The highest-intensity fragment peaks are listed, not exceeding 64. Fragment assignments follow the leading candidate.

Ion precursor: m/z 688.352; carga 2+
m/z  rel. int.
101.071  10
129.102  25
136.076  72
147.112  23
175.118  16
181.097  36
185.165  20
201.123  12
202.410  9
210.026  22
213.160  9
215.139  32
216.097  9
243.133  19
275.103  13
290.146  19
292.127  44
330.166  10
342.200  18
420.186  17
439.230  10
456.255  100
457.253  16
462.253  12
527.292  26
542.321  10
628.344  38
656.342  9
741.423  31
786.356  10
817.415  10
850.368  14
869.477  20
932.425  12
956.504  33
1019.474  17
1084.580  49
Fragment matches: y1+ 175.118; y4+ 456.255; y5+ 527.292; y6+ 628.344; y7+ 741.423; y8+ 869.477; y9+ 956.504; y10+ 1084.580; b2+ 292.127; b3+ 420.186; y4-NH3+ 439.230; b2-NH3+ 275.103; internal-LT 215.139; internal-QS 216.097; imm(Q) 101.071; imm(Y) 136.076
First choice: YQQSQLTAPPSR
ID confidence: 0.99
Modified residues: none
Matched intensity: 61%
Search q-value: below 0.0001
Neutral mass: 1374.689 Da
Residues whose order the peaks leave open: Y1-Q2, P9-S11

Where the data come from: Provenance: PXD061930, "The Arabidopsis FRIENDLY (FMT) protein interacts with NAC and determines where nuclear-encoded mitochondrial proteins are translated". The sample was prepared from Arabidopsis thaliana. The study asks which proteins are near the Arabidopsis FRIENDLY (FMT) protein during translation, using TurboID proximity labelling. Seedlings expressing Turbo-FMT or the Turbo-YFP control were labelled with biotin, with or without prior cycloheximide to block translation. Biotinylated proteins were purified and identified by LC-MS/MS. Sample conditions: material: seedlings; time: 8 days growth, 6 h biotin labelling; medium: liquid medium; extract: streptavidin-purified biotinylated proteins, on-bead trypsin digest. Peptides were produced with trypsin as the protease. Instrument for these spectra: Q Exactive Plus.